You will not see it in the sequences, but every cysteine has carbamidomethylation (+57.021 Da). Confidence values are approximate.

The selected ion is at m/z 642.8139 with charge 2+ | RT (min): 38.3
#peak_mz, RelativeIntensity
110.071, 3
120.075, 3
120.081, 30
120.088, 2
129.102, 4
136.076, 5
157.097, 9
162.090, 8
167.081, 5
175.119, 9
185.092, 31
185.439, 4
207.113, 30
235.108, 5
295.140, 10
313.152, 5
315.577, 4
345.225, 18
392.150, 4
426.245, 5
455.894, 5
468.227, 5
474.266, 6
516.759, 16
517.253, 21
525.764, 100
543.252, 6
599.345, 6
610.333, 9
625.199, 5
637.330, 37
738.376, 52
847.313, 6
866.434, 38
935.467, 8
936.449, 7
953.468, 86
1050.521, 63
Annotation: y1 = 175.119, y3 = 345.225, y4 = 474.266, y5 = 637.330, y6 = 738.376, y7 = 866.434, y8 = 953.468, y9 = 1050.521, y9 2+ = 525.764, b2 = 235.108, y8-NH3 = 936.449, y9-H2O 2+ = 516.759, y9-NH3 2+ = 517.253, a2 = 207.113, internal-SP-CO = 157.097, internal-SP-H2O = 167.081, internal-SP = 185.092, internal-PSQ-H2O = 295.140, internal-PSQ = 313.152, immonium F = 120.081, immonium Y = 136.076
Shortlist:
- FSPSQTYEGLR | 99%
Modifications: none
Calculated mass: 1283.6146 Da
Precursor error: -1.1 ppm
Share of listed intensity explained: 87%
Cleavages seen: 8 of 10
Protein: Nuclear receptor subfamily 4immunitygroup A member 1 (NR4A1, P22736)
Neutral mass: 1283.613 Da
Residues whose order the peaks leave open: F1-S2, G9-L10

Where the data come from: Sample organism: Homo sapiens. Fragmentation by HCD.